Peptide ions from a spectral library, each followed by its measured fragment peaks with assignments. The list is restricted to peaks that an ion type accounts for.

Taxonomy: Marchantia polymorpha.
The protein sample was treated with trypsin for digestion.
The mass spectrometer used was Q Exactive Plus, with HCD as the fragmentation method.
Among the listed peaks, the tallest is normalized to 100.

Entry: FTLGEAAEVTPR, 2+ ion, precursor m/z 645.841
102.055/4.0 <immonium E>
120.081/36.4 <immonium F>
143.117/2.3 <int(LG-28)>
159.078/2.4 <int(GE-28)>
171.113/6.0 <int(LG)>
175.118/9.9 <y1>
187.070/3.7 <int(GE)>
187.144/10.2 <int(TL-28)>
197.128/2.0 <int(TL-18)>
201.087/3.8 <int(EA)>
215.138/5.9 <int(TL)>
221.128/40.0 <a2>
231.112/35.6 <b2-18>
249.123/33.1 <b2>
255.147/5.8 <y2-17>
258.108/6.2 <int(GEA)>
272.173/20.4 <y2>
300.152/7.6 <int(LGE)>
329.144/2.9 <int(GEAA)>
344.196/13.6 <b3-18>
356.191/2.2 <y3-17>
371.191/4.8 <int(LGEA)>
373.219/17.1 <y3>
419.225/3.9 <b4>
472.289/20.6 <y4>
530.261/2.0 <b5-18>
548.272/2.3 <b5>
583.315/2.0 <y5-18>
601.330/24.1 <y5>
637.317/3.0 <p-17(2+)>
672.365/38.4 <y6>
743.402/53.6 <y7>
801.370/1.7 <b8-18>
872.444/23.0 <y8>
911.451/3.1 <y9-18>
929.466/100.0 <y9>
1042.550/59.4 <y10>
Estimated confidence: good

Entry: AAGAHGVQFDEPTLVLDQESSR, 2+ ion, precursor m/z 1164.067
110.071/25.2 <immonium H>
175.118/15.0 <y1>
195.088/7.6 <int(HG)>
200.103/5.0 <b3>
209.104/3.3 <int(AH)>
243.145/4.2 <a4>
262.151/6.3 <y2>
266.125/6.2 <int(GAH)>
271.141/5.9 <b4>
294.156/7.8 <int(HGV)>
337.160/4.3 <int(AGAH)>
349.183/23.1 <y3>
380.203/43.5 <a5>
408.198/83.4 <b5>
422.216/10.0 <int(HGVQ)>
437.226/7.2 <a6>
447.212/5.0 <b6-18>
465.219/50.8 <b6>
478.223/10.9 <y4>
536.292/29.4 <a7>
546.276/9.0 <b7-18>
564.287/100.0 <b7>
588.273/4.1 <y5-18>
589.260/5.5 <y5-17>
606.282/94.8 <y5>
692.344/45.2 <b8>
704.283/3.4 <y6-17>
721.308/32.1 <y6>
834.392/44.4 <y7>
839.413/28.7 <b9>
933.460/28.2 <y8>
954.440/61.2 <b10>
1019.993/5.4 <y18-18(2+)>
1028.998/84.3 <y18(2+)>
1046.548/7.5 <y9>
1066.464/4.9 <b11-17>
1083.483/58.8 <b11>
1084.018/4.1 <y20-18(2+)>
1093.027/30.1 <y20(2+)>
1128.541/5.2 <y21(2+)>
1155.059/57.7 <p-18(2+)>
1180.535/3.2 <b12>
1226.634/3.4 <y11-18>
1244.645/88.1 <y11>
1355.672/9.2 <y12-18>
1373.685/61.4 <y12>
1376.656/3.9 <b14-18>
1394.664/12.3 <b14>
1471.693/3.6 <y13-17>
1488.710/36.0 <y13>
1493.736/22.9 <b15>
1606.813/6.8 <b16>
1635.783/42.4 <y14>
1721.846/24.5 <b17>
1745.819/9.1 <y15-18>
1746.821/18.5 <y15-17>
1763.840/53.6 <y15>
1862.924/13.7 <y16>
1919.928/52.5 <y17>
2056.974/3.4 <y18>
Estimated confidence: firm

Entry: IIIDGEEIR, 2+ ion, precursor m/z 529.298
102.055/1.9 <immonium E>
112.087/1.5 <immonium R-17>
158.092/2.6 <y1-17>
175.118/10.1 <y1>
199.180/85.5 <a2>
201.122/16.1 <int(ID-28)>
215.139/2.1 <int(EI-28)>
227.175/38.5 <b2>
229.118/2.2 <int(ID)>
243.133/1.6 <int(EI)>
271.174/1.5 <y2-17>
288.202/13.7 <y2>
342.202/1.3 <int(IID)>
417.243/3.8 <y3>
431.139/2.1 <int(DGEE)>
603.307/36.7 <y5>
700.324/1.4 <y6-18>
701.306/1.7 <y6-17>
718.334/40.5 <y6>
813.407/1.9 <y7-18>
814.396/1.7 <y7-17>
831.418/100.0 <y7>
944.501/11.3 <y8>
Estimated confidence: firm